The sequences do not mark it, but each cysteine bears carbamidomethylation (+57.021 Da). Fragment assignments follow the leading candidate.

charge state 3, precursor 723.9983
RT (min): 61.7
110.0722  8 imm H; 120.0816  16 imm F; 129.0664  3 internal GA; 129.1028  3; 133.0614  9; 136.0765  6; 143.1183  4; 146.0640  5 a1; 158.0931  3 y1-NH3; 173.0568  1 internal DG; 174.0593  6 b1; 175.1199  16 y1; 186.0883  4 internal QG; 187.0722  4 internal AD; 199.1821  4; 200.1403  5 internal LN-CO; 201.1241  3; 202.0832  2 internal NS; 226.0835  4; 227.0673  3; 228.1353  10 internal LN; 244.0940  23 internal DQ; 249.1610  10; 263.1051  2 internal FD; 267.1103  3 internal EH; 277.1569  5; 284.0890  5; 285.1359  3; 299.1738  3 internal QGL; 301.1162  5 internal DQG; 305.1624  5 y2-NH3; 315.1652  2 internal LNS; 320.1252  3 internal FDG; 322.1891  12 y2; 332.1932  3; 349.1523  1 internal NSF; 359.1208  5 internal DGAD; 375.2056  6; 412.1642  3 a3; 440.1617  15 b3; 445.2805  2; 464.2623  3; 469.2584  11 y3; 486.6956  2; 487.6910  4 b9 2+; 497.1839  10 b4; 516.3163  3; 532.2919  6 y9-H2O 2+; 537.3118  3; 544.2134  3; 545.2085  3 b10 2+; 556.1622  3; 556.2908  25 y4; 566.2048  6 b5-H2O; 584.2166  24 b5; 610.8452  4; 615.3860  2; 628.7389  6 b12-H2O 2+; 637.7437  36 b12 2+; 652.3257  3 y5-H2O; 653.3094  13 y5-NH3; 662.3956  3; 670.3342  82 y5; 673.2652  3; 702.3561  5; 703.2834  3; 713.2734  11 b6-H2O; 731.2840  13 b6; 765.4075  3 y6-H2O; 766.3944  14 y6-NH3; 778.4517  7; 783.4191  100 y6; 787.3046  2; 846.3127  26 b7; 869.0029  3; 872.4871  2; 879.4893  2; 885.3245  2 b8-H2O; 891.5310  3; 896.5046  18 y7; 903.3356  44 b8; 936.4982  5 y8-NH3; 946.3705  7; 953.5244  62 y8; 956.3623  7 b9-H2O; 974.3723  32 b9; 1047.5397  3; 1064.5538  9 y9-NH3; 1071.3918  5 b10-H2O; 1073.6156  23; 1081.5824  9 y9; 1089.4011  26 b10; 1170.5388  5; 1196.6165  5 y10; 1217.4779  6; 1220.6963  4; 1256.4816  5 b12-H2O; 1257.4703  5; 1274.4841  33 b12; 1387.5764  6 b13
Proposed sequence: [Acetyl]-MEHGSFDGADQGLLNSFFR, probability 99%
Calculated mass: 2168.9586 Da
Explained intensity: 82%
From protein: Glycogenin-2 (GYG2, O15488)
Stretches of unproven order: E2-H3

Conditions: The sample is from Homo sapiens. Tandem mass spectra were obtained by HCD.